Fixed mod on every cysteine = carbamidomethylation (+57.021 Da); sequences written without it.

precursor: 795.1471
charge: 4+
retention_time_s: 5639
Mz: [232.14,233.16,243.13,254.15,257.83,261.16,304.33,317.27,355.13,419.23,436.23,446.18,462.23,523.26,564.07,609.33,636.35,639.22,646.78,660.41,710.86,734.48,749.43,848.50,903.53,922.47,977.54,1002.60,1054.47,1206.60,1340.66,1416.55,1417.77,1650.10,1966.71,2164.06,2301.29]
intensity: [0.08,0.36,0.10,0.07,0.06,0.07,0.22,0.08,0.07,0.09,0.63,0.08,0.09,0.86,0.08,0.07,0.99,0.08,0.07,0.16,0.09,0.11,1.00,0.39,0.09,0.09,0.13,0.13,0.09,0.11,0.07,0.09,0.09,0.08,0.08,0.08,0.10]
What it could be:
* KITAFVPHDGCLNFIEENDEVLISGFGR, 0.90
Formula: C142H217N37O44S; Calculated monoisotopic mass: 3176.5601 Da; Precursor error: -0.2 ppm; Intensity explained: 70%; Bonds covered: 9 of 27; Measured neutral mass: 3176.559 Da
Peak assignments: 232.14 y2; 436.23 y4; 523.26 y5; 636.35 y6; 749.43 y7; 848.50 y8; 977.54 y9; 1206.60 y11; 660.41 b6; 233.16 internal-FI-CO; 243.13 internal-IE; 261.16 internal-FI; 419.23 internal-TAFV

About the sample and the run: The digest was prepared with trypsin. Instrument | Q Exactive.